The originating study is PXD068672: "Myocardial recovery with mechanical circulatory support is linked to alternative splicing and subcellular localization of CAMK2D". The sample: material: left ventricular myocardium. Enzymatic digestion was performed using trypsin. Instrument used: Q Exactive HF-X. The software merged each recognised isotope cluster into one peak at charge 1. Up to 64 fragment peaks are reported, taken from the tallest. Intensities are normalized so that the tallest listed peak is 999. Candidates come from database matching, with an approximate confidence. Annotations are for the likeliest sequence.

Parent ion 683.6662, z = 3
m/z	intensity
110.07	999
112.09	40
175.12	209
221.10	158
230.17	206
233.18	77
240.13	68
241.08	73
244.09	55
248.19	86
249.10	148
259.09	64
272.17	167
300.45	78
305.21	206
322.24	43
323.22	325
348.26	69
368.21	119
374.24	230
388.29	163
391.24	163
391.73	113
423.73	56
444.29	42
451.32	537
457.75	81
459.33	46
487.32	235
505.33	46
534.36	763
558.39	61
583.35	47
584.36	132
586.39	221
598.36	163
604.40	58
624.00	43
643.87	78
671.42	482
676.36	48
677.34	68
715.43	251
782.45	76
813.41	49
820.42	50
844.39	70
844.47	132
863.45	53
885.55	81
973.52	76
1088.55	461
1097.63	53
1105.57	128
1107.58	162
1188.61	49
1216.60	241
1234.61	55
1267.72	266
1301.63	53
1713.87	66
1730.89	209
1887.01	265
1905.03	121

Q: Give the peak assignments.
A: 451.32 (y1+ +K(+304.21)); 598.36 (y2+ +M(+15.99)); 368.21 (y3++ +H); 813.41 (b4+); 534.36 (y2-CH4SO+); 671.42 (y3-CH4SO+); 423.73 (y4-NH3++); 1301.63 (y8-CH4SO+); 487.32 (b2-H3PO4+); 586.39 (b3-H3PO4+); 715.43 (b4-H3PO4+); 844.47 (b5-H3PO4+); 973.52 (b6-H3PO4+); 1088.55 (b7-H3PO4+); 1216.60 (b8-H3PO4+); 677.34 (b9-H3PO4++); 110.07 (immonium H); 305.21 (whole tag)

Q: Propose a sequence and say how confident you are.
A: (+304.21)-S(+79.97)LVEEEDQHM(+15.99)K(+304.21), 99%

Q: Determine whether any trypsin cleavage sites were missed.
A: Zero.

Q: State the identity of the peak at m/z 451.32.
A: m/z 451.32 represents y1+, namely the last residue (K), charge 1+.

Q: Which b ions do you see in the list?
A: b4.